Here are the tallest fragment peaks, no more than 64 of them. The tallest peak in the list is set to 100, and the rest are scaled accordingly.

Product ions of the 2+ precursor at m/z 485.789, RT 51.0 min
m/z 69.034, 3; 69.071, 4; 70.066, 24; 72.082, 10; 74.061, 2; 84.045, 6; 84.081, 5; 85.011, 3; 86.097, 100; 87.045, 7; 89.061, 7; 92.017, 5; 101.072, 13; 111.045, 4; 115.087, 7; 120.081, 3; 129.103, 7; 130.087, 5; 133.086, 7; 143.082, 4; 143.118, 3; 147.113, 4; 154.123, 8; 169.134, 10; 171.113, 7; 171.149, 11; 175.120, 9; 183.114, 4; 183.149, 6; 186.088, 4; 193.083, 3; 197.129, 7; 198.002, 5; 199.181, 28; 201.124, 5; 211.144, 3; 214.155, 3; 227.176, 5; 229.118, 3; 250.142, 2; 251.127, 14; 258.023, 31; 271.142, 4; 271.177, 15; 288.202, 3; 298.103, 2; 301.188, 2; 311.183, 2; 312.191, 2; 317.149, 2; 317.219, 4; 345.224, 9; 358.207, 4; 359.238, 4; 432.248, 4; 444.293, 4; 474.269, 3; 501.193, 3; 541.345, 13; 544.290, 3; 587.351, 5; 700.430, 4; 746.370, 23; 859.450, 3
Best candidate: AAQLLDIAR
Confidence in the match: near certain, 98%
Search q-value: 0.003; Order taken from the database: I7-A8
Annotated peaks: {"y1": 175.12, "y3": 359.24, "y4": 474.27, "y5": 587.35, "y6": 700.43, "b2": 143.08, "b3": 271.14, "a2": 115.09, "imm Q-17": 84.05, "imm L/I": 86.10, "imm Q": 101.07}
Likely interfering peptide: IIGQEDAVK (2+, m/z 486.77): y1 147.11, b2 227.18, y3 317.22, y4 432.25, y7 746.37, y8 859.45

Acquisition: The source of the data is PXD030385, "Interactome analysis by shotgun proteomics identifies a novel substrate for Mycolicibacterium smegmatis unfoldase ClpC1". Species: Mycolicibacterium smegmatis MC2 155. Peptides were generated by digestion with trypsin. Mass spectrometer: Q Exactive.